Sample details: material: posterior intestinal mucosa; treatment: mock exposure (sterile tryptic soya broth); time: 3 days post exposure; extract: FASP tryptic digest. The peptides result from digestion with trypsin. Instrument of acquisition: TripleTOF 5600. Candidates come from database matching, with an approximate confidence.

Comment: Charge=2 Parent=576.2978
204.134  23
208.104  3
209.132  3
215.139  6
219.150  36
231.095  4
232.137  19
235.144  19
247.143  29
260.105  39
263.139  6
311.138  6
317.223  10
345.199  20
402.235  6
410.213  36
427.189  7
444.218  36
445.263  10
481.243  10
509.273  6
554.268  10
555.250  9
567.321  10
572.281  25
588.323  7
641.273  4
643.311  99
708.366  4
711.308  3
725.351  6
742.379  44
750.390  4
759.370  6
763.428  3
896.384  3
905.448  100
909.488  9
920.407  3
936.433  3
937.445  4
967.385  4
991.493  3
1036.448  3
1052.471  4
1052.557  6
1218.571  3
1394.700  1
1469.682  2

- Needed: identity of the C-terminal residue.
  Arginine, written R.

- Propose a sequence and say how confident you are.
  1. VFYVAQPDGR - secure

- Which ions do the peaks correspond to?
  y8: 905.448
y6: 643.311
y7: 742.379
y4: 444.218
a2: 219.150
b3: 410.213
b2: 247.143
y5: 572.281
y2: 232.137
internal YV-CO: 235.144
y5-H2O: 554.268
internal FYVA: 481.243
y5-NH3: 555.250
y4-NH3: 427.189
internal YV: 263.139
internal FY: 311.138
b4: 509.273
y7-NH3: 725.351
b6: 708.366

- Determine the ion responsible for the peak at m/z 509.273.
  You are looking at b4 at m/z 509.273, which corresponds to the first 4 residues (VFYV), charge 1+.

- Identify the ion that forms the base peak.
  The ion at m/z 905.448 is y8, corresponding to the last 8 residues (YVAQPDGR), charge 1+.

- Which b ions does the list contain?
  b2, b3, b4 and b6.

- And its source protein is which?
  Collagen, type XII, alpha 1b (A0A8C7UKE1), residues 1758 to 1767 (not unique: other genes encoding it, 2).